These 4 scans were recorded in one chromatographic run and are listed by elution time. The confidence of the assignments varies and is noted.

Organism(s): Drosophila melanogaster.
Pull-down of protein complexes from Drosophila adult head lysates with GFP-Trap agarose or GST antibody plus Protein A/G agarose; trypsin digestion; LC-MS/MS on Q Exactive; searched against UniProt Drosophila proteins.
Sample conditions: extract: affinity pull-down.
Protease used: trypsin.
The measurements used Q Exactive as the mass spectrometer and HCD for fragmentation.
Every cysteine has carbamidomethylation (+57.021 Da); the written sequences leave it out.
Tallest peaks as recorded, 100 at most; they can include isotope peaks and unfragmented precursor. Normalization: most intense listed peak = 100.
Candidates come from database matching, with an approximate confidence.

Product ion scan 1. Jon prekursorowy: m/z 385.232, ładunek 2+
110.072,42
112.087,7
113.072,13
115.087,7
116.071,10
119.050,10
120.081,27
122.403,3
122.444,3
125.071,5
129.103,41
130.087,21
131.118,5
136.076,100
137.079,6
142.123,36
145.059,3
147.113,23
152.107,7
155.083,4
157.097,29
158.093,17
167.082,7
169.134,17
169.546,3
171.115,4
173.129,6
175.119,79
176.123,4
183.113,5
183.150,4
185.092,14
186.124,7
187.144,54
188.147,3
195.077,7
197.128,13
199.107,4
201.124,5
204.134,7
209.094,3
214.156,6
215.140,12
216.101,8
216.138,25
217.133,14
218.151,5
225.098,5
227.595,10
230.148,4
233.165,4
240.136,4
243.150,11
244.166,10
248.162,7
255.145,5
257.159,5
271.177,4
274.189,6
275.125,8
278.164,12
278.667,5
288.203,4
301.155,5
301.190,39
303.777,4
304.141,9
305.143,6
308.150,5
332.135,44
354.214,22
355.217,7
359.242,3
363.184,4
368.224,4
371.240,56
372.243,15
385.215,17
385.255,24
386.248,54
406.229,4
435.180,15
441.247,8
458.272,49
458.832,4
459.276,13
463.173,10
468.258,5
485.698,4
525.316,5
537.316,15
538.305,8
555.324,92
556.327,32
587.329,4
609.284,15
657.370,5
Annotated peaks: 175.119 (y1 +R); 274.189 (y2 +V); 371.240 (y3 +P); 458.272 (y4 +S); 555.324 (y5 +P); 278.164 (y5++); 215.140 (b2 +IT); 158.093 (y1-NH3); 257.159 (y2-NH3); 354.214 (y3-NH3); 441.247 (y4-NH3); 537.316 (y5-H2O); 197.128 (b2-H2O); 187.144 (a2); 112.087 (imm R-NH3); 176.123 (y1 iso1); 188.147 (a2 iso1); 278.667 (y5++ iso1); 355.217 (y3-NH3 iso1); 372.243 (y3 iso1); 459.276 (y4 iso1); 556.327 (y5 iso1)
Ranked matches:
- ITPSPVR: 0.85
Intensity explained: 36%
Taxon: Drosophila melanogaster
Residues the ladder does not order: I1-T2

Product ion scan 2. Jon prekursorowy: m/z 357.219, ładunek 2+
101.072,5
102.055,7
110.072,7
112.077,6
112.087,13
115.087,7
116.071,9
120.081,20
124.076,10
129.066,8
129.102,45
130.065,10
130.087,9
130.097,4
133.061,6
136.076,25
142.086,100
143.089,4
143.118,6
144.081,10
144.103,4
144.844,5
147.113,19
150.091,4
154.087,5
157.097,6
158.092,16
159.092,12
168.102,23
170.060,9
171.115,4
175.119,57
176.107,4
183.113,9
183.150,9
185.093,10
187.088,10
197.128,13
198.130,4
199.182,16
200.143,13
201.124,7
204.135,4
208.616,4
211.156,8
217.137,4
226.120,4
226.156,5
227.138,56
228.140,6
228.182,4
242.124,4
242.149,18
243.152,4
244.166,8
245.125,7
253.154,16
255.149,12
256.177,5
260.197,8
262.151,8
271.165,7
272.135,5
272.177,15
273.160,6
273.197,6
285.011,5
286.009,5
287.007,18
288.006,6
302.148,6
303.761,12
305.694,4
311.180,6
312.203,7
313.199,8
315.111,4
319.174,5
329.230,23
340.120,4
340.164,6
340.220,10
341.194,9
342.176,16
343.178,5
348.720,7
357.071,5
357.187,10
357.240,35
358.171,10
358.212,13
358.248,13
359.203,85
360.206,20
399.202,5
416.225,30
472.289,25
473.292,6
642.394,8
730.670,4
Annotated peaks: 175.119 (y1 +R); 262.151 (y2 +S); 359.203 (y3 +P); 472.289 (y4 +I); 642.394 (y6 +GL); 129.066 (b2 +AG); 242.149 (b3 +L); 158.092 (y1-NH3); 245.125 (y2-NH3); 341.194 (y3-H2O); 342.176 (y3-NH3); 101.072 (a2); 112.087 (imm R-NH3); 243.152 (b3 iso1); 343.178 (y3-NH3 iso1); 360.206 (y3 iso1); 473.292 (y4 iso1)
Ranked matches:
- AGLIPSR: 0.90
Intensity explained: 25%
Taxon: Drosophila melanogaster
Residues the ladder does not order: none

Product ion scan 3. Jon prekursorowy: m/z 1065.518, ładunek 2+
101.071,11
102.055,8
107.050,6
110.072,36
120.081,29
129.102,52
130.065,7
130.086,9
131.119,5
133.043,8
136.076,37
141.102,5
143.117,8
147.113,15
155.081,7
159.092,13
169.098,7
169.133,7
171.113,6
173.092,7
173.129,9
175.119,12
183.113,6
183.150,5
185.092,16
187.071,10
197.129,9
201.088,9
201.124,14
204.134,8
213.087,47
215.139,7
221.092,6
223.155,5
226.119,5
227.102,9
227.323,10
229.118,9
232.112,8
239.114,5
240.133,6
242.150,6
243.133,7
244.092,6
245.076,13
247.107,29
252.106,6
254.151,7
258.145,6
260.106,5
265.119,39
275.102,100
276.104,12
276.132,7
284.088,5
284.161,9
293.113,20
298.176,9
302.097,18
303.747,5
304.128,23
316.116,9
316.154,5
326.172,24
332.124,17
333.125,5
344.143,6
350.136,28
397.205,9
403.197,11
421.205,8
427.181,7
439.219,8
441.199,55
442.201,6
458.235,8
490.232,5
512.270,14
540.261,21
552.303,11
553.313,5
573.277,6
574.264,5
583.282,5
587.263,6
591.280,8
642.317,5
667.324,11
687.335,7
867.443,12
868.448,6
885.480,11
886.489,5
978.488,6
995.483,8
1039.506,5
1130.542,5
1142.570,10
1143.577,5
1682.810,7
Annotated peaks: 147.113 (y1 +K); 439.219 (y3 +YE); 552.303 (y4 +L); 667.324 (y5 +D); 867.443 (y7 +TV); 1142.570 (y9 +FQ); 293.113 (b2 +EY); 350.136 (b3 +G); 129.102 (y1-H2O); 130.086 (y1-NH3); 258.145 (y2-H2O); 421.205 (y3-H2O); 978.488 (y8-NH3); 275.102 (b2-H2O); 332.124 (b3-H2O); 102.055 (a1); 265.119 (a2); 254.151 (int(GVP)); 326.172 (int(PDI)); 344.143 (int(DID)); 441.199 (int(PDID)); 490.232 (int(DVFQ)); 687.335 (int(PDIDVF)); 101.071 (imm Q); 120.081 (imm F); 136.076 (imm Y); 276.104 (b2-H2O iso1); 333.125 (b3-H2O iso1); 442.201 (int(PDID) iso1); 868.448 (y7 iso1); 1143.577 (y9 iso1)
Ranked matches:
- EYGVPDIDVFQTVDLYEK: 0.90
Intensity explained: 47%
Taxon: Drosophila melanogaster
Residues the ladder does not order: E1-Y2, V4-V9, F10-Q11, T12-V13, Y16-E17

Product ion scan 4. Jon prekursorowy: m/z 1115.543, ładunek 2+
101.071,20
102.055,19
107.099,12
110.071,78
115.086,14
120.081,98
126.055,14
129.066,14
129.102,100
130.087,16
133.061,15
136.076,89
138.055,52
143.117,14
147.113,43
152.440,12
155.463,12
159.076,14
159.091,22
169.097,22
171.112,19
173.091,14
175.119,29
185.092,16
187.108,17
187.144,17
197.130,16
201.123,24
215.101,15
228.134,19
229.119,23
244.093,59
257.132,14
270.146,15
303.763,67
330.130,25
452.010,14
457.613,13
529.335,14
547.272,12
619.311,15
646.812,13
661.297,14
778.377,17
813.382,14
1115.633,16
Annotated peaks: nothing assigned
Ranked matches: none found